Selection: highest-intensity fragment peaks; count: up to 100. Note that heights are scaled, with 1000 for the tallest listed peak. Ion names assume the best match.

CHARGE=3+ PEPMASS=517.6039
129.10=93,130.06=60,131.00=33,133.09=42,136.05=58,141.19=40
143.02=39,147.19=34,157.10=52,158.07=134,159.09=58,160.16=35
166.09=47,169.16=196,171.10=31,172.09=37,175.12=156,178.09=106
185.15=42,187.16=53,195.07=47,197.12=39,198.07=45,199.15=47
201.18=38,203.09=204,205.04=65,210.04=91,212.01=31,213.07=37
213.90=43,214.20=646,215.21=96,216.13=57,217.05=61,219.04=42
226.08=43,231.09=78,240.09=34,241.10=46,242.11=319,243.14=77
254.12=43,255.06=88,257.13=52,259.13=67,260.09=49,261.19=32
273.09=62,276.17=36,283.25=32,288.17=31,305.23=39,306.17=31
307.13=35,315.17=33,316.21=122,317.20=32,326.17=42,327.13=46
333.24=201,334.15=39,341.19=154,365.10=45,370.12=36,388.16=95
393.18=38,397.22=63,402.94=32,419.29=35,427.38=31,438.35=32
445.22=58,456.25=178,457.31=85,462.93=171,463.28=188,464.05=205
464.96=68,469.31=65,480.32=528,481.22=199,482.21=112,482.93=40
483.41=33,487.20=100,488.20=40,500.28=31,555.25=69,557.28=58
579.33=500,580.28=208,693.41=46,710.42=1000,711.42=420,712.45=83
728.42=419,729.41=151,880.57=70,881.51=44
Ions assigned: 175.12: y1 +R; 276.17: y2 +T; 333.24: y3 +G; 480.32: y4 +F; 579.33: y5 +V; 710.42: y6 +M; 880.57: y8 +GI; 129.10: b1 +[Carbamidomethyl]-A; 242.11: b2 +I; 341.19: b3 +V; 456.25: b4 +D; 557.28: b5 +T; 728.42: b7 +NG; 487.20: b9^2+ +IM; 158.07: y1-17; 315.17: y3-18; 316.21: y3-17; 463.28: y4-17; 214.20: a2; 481.22: y4 isotope; 580.28: y5 isotope; 711.42: y6 isotope; 729.41: b7 isotope; 881.51: y8 isotope
Peptide candidates:
#1 [Carbamidomethyl]-AIVDTNGIMVFGTR (90%)
Modifications: carbamidomethylation on the N-terminus | Formula: C67H111N19O21S | Error: -1.5 ppm | Share of listed intensity explained: 57% | Stretches of unproven order: none

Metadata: Proteins were proteolysed with trypsin. Fragmentation was done with HCD. The fragment scans are low resolution (about ±0.5 m/z).